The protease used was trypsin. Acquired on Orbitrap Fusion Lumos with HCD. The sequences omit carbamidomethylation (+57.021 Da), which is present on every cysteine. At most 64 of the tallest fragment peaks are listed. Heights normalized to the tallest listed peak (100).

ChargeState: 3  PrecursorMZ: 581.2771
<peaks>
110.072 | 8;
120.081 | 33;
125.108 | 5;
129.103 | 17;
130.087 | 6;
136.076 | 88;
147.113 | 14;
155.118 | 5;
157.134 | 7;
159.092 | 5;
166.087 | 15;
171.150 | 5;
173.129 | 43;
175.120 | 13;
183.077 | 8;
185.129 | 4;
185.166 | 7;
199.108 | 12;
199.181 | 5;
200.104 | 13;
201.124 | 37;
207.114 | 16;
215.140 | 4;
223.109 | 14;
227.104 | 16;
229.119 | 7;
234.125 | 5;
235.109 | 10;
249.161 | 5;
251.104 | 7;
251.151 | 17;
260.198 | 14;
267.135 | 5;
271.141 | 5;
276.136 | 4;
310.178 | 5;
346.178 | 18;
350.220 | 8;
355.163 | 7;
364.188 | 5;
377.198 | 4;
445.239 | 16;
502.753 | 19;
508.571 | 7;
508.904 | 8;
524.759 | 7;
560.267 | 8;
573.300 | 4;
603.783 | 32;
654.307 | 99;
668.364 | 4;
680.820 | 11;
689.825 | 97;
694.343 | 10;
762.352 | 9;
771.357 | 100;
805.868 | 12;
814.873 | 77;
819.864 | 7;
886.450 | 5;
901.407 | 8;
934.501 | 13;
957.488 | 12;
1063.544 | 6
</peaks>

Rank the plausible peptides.
LSYATSDDNIREAMR
Assignment confidence: 0.90
Also possible: LSYATSDDNLREAMR (0.10)
The I/L forms fit the peaks equally well.

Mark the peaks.
771.357: y13++; 654.307: y11++; 689.825: y12++; 136.076: imm. Y; 814.873: y14++; 173.129: a2; 201.124: b2; 603.783: y10++; 502.753: y8++; 346.178: b3-H2O; 207.114: int. YA-CO; 445.239: y7++; 223.109: int. SY-CO; 175.120: y1; 805.868: y14-H2O++; 680.820: y12-H2O++; 235.109: int. YA; 762.352: y13-H2O++; 560.267: y9++; 251.104: int. SY; 364.188: b3; 377.198: y3